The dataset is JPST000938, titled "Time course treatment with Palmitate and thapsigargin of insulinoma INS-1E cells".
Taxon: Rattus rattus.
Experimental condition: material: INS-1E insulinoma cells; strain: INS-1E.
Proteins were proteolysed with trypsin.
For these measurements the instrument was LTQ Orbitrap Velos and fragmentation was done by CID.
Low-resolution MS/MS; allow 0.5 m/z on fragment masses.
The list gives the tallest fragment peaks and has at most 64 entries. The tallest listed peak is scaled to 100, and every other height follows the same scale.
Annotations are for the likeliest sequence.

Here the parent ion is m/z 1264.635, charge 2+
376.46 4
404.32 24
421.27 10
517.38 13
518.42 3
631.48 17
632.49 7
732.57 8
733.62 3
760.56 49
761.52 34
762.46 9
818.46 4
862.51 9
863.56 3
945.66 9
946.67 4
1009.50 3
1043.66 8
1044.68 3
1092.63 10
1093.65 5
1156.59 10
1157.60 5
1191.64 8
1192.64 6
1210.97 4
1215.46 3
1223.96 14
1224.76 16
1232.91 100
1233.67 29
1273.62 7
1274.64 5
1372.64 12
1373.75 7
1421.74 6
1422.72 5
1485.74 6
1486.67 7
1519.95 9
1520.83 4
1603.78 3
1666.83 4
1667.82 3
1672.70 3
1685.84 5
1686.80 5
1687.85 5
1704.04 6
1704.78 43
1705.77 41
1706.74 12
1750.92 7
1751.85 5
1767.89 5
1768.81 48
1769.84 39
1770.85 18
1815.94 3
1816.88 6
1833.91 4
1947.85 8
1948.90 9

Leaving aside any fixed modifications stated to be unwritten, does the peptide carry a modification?
Yes, report an iTRAQ 8-plex tag on the N-terminus and oxidation on M12.

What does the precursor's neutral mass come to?
Result 2527.255 Da; calc: (m/z − 1.00728) × 2.

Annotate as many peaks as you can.
421.27 = y3 +FVR | 862.51 = y7 | 1009.50 = y8 +M(ox) | 1156.59 = y9 +F | 1485.74 = y12 +TEV | 1768.81 = y15 +PGE | 404.32 = b1 +(itraq8)-V | 517.38 = b2 +I | 631.48 = b3 +N | 760.56 = b4 +E | 1043.66 = b7 +PGE | 1273.62 = b9 +TE | 1372.64 = b10 +V | 1519.95 = b11 +F | 1666.83 = b12 +M(ox) | 1767.89 = b13 +T | 376.46 = a1 | 732.57 = a4 | 518.42 = b2 iso1 | 632.49 = b3 iso1 | 863.56 = y7 iso1 | 1044.68 = b7 iso1 | 1157.60 = y9 iso1 | 1274.64 = b9 iso1 | 1373.75 = b10 iso1 | 1486.67 = y12 iso1 | 1520.83 = b11 iso1 | 1667.82 = b12 iso1 | 1769.84 = y15 iso1

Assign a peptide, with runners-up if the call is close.
(itraq8)-VINEPGETEVFM(ox)TPQDFVR (prob. 0.99)

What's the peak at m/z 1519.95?
You are looking at b11 at m/z 1519.95, which corresponds to the first 11 residues (VINEPGETEVF), charge 1+.

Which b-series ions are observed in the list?
b1, b2, b3, b4, b7, b9, b10, b11, b12 and b13.

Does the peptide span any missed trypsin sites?
Count: 0.

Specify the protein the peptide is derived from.
Calcium uptake protein 1, mitochondrial (Micu1, Q6P6Q9, Rattus norvegicus), residues 138 to 156.